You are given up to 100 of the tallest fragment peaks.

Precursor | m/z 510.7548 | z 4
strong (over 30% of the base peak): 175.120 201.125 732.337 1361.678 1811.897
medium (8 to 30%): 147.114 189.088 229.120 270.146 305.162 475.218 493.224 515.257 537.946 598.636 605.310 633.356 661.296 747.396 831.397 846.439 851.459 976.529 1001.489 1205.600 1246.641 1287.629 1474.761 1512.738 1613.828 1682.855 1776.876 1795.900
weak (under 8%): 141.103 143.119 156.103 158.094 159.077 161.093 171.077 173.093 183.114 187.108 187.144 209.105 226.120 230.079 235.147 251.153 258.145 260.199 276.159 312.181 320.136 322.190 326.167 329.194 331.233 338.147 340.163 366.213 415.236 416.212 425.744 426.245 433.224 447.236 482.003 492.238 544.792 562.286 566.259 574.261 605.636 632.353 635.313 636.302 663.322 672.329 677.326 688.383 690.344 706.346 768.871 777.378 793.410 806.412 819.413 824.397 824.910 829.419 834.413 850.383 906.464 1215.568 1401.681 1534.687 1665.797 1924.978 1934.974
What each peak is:
mz,ion
147.114,y1 +K
260.199,y2 +I
331.233,y3 +A
366.213,y6^2 +RDE
846.439,y7 +N(deam)
544.792,y9^2 +NK
1246.641,y11 +SA
1361.678,y12 +D
1474.761,y13 +I
806.412,y14^2 +H
537.946,y14^3
1682.855,y15 +A
1811.897,y16 +E
906.464,y16^2
1924.978,y17 +L
482.003,y17^4
229.120,b2 +DL
566.259,b5 +EAH
829.419,y7-NH3
672.329,y12-H2O^2
201.125,a2
320.136,internal EAH-H2O
322.190,internal AHI
338.147,internal EAH
515.257,internal KN(deam)RD
Top candidate: DLEAHIDSANKN(deam)RDEAIK
Probability correct: 0.95
Modified residues: deamidation on N12; Monoisotopic mass: 2038.9920 Da; Backbone bonds with an ion: 13 of 17; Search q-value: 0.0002; Protein match: Myosin-9 (MYH9, P35579); Measured neutral mass: 2038.990 Da

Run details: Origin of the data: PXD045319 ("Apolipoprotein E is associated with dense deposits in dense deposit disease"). In terms of species, the sample is from Homo sapiens. FFPE kidney sections; glomeruli laser-microdissected, heat-extracted in Tris/zwittergent, reduced (TCEP), alkylated, trypsin/LysC digested; nanoLC C18 80-min gradient, DDA on Orbitrap Exploris 480 or Q Exactive HF. The sample: material: laser-microdissected glomeruli (FFPE kidney biopsy); clinical group: C3 glomerulonephritis. The proteins were cleaved with trypsin.